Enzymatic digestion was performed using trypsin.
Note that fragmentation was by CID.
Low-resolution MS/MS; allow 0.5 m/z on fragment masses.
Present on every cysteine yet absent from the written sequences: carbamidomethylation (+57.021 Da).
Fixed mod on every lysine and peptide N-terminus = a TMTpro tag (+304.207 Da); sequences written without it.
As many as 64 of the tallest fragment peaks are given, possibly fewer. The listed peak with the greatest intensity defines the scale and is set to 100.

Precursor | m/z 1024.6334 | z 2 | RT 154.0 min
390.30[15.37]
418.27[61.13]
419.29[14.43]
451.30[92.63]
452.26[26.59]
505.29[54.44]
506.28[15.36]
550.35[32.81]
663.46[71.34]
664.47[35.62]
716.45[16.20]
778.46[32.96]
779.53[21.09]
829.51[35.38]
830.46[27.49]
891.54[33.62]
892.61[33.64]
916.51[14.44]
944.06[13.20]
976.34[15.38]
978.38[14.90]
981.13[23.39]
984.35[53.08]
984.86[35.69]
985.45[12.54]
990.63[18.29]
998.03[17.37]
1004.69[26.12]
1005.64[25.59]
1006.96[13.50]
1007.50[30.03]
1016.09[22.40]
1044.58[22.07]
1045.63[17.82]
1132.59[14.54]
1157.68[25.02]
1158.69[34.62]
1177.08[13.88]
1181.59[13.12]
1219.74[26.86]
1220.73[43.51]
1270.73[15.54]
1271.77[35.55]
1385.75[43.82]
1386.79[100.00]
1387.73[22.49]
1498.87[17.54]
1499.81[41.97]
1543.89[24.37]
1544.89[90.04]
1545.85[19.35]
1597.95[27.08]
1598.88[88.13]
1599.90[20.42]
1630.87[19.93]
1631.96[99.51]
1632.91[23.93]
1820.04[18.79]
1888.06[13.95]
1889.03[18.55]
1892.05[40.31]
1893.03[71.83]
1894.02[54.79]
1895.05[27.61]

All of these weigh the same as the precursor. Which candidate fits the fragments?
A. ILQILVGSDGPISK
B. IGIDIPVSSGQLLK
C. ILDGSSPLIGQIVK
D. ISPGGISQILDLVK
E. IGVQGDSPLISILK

D, namely ISPGGISQILDLVK. The b and y ions that match come to 6 for A, 4 for B, 8 for C, 21 for D and 5 for E.

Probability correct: 99%
Peak identities: 390.30 (a1) | 418.27 (b1) | 419.29 (b1+i) | 451.30 (y1) | 452.26 (y1+i) | 505.29 (b2) | 506.28 (b2+i) | 550.35 (y2) | 663.46 (y3) | 664.47 (y3+i) | 716.45 (b5) | 778.46 (y4) | 779.53 (y4+i) | 829.51 (b6) | 891.54 (y5) | 916.51 (b7) | 1004.69 (y6) | 1044.58 (b8) | 1045.63 (b8+i) | 1132.59 (y7) | 1157.68 (b9) | 1219.74 (y8) | 1270.73 (b10) | 1385.75 (b11) | 1498.87 (b12) | 1543.89 (y12) | 1597.95 (b13) | 1630.87 (y13)